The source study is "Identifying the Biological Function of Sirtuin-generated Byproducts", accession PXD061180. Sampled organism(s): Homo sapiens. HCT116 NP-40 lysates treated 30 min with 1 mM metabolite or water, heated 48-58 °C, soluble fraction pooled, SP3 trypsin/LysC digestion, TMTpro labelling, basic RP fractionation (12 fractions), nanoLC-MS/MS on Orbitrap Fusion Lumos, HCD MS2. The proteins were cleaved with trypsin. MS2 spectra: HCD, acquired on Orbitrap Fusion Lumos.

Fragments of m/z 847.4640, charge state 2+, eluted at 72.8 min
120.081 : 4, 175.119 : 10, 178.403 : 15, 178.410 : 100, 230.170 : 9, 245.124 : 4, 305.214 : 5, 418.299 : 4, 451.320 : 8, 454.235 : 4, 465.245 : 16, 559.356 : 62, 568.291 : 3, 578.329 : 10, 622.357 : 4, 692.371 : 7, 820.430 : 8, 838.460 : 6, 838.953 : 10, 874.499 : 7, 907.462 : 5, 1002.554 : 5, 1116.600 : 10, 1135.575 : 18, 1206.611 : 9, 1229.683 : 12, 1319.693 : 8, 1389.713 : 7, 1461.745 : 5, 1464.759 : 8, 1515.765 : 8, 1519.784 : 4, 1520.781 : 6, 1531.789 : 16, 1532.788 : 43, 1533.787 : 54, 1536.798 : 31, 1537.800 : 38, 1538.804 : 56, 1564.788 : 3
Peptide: (+304.21)-C(+57.02)LNQSLDALLSR
Est. probability: 99%
Mods: a TMTpro tag on the N-terminus and carbamidomethylation on C1
Mass error: -1.1 ppm
Intensity explained: 33%
Cleavages seen: 9 of 11
Source protein: Receptor-interacting serine/threonine-protein kinase 2 (RIPK2, O43353)
Protein positions: 455-466
Organism: Homo sapiens
Measured neutral mass: 1692.913 Da
Termini: one end was not made by the enzyme
Annotation: 175.119 y(1)+, 245.124 y(2)-NH3+, 305.214 cleaved tag, 465.245 b(1)+, 559.356 y(5)+, 578.329 b(2)+, 692.371 b(3)+, 820.430 b(4)+, 838.460 parent-H2O++, 838.953 parent-NH3++, 874.499 y(8)+, 907.462 b(5)+, 1002.554 y(9)+, 1116.600 y(10)+, 1135.575 b(7)+, 1206.611 b(8)+, 1229.683 y(11)+, 1319.693 b(9)+